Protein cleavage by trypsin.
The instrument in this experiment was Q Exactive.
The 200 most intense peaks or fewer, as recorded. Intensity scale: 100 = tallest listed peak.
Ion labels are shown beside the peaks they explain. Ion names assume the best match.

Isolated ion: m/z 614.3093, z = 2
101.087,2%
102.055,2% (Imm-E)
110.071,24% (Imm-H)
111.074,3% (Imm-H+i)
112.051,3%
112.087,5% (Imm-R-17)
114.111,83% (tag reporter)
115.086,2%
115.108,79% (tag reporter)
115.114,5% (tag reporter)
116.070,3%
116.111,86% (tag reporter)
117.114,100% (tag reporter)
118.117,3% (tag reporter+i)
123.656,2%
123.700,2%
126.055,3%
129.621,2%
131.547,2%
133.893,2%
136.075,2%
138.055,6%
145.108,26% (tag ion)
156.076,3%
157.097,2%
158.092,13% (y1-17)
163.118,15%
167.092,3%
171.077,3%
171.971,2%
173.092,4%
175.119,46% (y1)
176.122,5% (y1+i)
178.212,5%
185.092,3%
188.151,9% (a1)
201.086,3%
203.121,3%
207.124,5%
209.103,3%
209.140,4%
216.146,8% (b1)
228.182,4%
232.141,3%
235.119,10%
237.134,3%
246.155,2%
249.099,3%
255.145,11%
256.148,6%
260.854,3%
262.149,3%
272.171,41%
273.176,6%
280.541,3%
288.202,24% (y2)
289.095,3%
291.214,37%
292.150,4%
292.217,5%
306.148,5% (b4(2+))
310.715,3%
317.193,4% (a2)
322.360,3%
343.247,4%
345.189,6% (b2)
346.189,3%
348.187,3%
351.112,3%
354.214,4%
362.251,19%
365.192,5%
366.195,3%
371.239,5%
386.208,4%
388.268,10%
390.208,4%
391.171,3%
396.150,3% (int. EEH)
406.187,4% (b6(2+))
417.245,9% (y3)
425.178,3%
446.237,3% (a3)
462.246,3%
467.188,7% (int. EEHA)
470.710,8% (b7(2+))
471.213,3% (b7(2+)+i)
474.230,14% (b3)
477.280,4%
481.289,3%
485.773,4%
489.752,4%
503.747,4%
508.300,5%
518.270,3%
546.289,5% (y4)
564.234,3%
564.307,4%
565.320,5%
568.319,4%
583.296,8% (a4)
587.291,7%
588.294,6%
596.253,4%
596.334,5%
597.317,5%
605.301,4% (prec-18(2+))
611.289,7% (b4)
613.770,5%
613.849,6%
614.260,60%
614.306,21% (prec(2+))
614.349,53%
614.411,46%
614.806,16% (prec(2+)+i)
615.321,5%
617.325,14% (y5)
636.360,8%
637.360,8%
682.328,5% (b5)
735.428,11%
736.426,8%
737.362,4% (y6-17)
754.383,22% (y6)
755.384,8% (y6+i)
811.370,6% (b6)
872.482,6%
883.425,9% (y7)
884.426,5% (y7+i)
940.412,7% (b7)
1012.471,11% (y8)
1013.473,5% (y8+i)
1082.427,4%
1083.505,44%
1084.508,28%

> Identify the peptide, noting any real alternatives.
(+144.10)-AEEHAEELR
Confidence: confident

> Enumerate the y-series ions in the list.
y1, y2, y3, y4, y5, y6, y7 and y8.